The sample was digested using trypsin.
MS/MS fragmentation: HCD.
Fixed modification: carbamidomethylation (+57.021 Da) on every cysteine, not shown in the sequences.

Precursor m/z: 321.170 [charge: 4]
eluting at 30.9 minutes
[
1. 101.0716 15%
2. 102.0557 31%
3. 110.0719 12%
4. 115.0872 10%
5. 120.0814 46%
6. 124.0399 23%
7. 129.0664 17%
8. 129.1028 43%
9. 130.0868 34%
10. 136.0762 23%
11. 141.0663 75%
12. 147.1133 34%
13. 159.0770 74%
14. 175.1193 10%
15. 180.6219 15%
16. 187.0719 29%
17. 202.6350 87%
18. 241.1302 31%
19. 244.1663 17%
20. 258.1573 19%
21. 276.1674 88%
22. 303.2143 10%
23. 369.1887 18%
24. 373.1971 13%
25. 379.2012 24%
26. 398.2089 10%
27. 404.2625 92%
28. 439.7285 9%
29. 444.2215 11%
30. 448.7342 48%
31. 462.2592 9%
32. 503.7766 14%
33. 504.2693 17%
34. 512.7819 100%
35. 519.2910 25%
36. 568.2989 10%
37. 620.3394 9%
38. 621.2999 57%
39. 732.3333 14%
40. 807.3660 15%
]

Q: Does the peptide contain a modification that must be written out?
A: Nope.

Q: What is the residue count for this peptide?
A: The peptide has 11 residues.

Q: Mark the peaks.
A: 147.1133 [y1]; 303.2143 [y2]; 404.2625 [y3]; 202.6350 [y3^2]; 519.2910 [y4]; 620.3394 [y5]; 462.2592 [y7^2]; 512.7819 [y8^2]; 129.0664 [b2]; 129.1028 [y1-H2O]; 130.0868 [y1-NH3]; 503.7766 [y8-H2O^2]; 504.2693 [y8-NH3^2]; 568.2989 [y9-H2O^2]; 101.0716 [a2]; 159.0770 [internal-GE-CO]; 187.0719 [internal-GE]; 258.1573 [internal-TR]; 444.2215 [internal-GETR]; 102.0557 [imm E]; 120.0814 [imm F]

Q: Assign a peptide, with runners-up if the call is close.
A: AGETRFTDTRK [very high, 99%]

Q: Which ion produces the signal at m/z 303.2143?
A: The peak at m/z 303.2143 is assigned to y2, which represents the last 2 residues (RK), charge 1+.

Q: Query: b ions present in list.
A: b2.

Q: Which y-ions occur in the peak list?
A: y1, y2, y3, y4, y5, y7 and y8.